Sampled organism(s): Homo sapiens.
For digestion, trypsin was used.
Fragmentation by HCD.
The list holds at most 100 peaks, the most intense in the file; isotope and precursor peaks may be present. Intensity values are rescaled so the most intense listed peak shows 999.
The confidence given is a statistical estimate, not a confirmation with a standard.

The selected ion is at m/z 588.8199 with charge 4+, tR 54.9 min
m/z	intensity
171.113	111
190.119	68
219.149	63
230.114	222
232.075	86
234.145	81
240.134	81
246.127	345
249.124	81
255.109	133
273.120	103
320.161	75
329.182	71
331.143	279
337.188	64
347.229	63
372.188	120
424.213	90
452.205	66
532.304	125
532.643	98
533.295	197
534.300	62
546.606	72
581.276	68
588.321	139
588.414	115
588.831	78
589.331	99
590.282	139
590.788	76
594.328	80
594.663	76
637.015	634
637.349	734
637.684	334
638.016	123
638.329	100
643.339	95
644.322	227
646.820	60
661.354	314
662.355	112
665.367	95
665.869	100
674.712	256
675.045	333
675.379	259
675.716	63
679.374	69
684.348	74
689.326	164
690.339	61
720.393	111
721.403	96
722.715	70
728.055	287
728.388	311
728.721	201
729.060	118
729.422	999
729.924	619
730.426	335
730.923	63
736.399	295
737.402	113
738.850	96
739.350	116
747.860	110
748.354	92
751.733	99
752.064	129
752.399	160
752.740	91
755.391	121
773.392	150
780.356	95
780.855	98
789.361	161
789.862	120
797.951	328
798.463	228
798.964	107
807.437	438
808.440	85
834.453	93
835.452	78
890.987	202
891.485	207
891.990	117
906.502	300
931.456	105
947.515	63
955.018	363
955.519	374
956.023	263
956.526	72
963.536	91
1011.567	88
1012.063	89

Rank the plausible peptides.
{"VAC[Carbamidomethyl]IGAWHPARVAFSVARAGQK": "99%"}

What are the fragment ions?
- y14++, 729.42
- y18+++ isotope, 637.35
- y18+++, 637.02
- y14++ isotope, 729.92
- y18++ isotope, 955.52
- y18++, 955.02
- y14++ 2nd isotope, 730.43
- y18+++ 2nd isotope, 637.68
- y19+++ isotope, 675.05
- y15++, 797.95
- y20+++ isotope, 728.39
- y20+++, 728.06
- b3, 331.14
- y18++ 2nd isotope, 956.02
- y19+++ 2nd isotope, 675.38
- y19+++, 674.71
- y8-H2O, 798.46
- y16++ isotope, 891.49
- y16++, 890.99
- y20+++ 2nd isotope, 728.72
- y21+++ 2nd isotope, 752.40
- y21+++ isotope, 752.06
- y15+++, 532.30
- y18+++ 3rd isotope, 638.02
- y20+++ 3rd isotope, 729.06
- y16++ 2nd isotope, 891.99
- b2, 171.11
- y21+++, 751.73
- y15+++ isotope, 532.64
- y9, 963.54
- y21+++ 3rd isotope, 752.74
- y19++ isotope, 1012.06
- y19++, 1011.57
- y16+++, 594.33
- y16+++ isotope, 594.66
- y18++ 3rd isotope, 956.53
- internal GAWH, 452.21
- y19+++ 3rd isotope, 675.72
- y14++ 3rd isotope, 730.92

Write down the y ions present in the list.
y9, y14, y15, y16, y18, y19, y20 and y21.